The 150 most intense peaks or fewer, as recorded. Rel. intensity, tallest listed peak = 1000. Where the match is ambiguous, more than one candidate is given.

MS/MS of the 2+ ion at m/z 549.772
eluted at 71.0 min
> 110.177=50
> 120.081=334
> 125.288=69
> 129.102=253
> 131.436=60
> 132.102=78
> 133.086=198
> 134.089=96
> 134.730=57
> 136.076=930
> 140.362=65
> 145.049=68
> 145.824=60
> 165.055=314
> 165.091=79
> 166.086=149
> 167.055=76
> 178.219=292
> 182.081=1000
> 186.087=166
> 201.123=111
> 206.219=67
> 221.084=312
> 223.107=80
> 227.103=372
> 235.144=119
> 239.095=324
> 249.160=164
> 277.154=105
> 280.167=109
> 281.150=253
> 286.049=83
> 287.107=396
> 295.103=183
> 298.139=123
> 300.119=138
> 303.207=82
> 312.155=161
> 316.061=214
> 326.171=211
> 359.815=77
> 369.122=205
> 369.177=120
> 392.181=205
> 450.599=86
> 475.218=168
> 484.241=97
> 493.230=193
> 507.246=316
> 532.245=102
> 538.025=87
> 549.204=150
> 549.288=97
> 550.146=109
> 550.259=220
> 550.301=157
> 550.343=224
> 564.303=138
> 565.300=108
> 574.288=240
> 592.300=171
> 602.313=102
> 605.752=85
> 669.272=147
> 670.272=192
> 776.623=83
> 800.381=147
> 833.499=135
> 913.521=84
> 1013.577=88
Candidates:
1. YLDTVPEVY	secure, 99%
Modifications: none
Calculated mass: 1097.5281 Da
Intensity explained: 34%
From protein: DNA-dependent protein kinase catalytic subunit (PRKDC, P78527)
Location: 423-431
Measured neutral mass: 1097.529 Da
Peak identities: 182.081 y1, 136.076 Imm-Y, 507.246 y4, 281.150 y2, 574.288 b5-H2O, 326.171 int(VPE), 392.181 b3, 493.230 b4, 592.300 b5, 475.218 b4-H2O, 249.160 a2, 800.381 b7-H2O, 564.303 a5, 277.154 b2

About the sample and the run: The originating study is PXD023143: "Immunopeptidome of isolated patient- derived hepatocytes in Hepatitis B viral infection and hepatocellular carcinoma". In terms of species, the sample is from Homo sapiens. Experimental condition: extract: HLA-I bound peptides (immunoprecipitation). Prep note: protease digestion skipped. Run on Orbitrap Fusion Lumos, fragmented with HCD.